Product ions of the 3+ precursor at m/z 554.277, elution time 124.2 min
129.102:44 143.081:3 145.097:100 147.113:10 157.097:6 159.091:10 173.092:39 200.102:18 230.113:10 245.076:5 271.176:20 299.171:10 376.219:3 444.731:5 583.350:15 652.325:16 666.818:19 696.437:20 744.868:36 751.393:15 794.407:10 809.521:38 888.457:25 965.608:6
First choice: TAGVDESIHVFEGTAK
Confidence: 0.99
Formula: C72H113N19O26 | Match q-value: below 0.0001 | From protein: Dihydroxy-acid dehydratase (ilvD, Q88CQ2) | Protein positions: 436-451 | Protein's organism: Pseudomonas putida | Measured neutral mass: 1659.809 Da
Matched peaks: 145.097 (a2) | 129.102 (y1-H2O) | 173.092 (b2) | 744.868 (y14^2+) | 888.457 (y8) | 666.818 (y12^2+) | 652.325 (y6) | 751.393 (y7) | 230.113 (b3) | 147.113 (y1) | 157.097 (internal-GV) | 444.731 (y8^2+) | 245.076 (internal-DE) | 376.219 (y4)
Another precursor seems to contribute: AAGVLLSVHLK/2 at m/z 554.35, with 143.081 (b2) | 200.102 (b3) | 299.171 (b4) | 696.437 (y6) | 809.521 (y7) | 965.608 (y9)

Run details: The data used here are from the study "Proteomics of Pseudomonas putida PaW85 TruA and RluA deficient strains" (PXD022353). Taxon: Pseudomonas putida KT2440. Proteins were cut into peptides with trypsin. Instrument for these spectra: LTQ Orbitrap XL.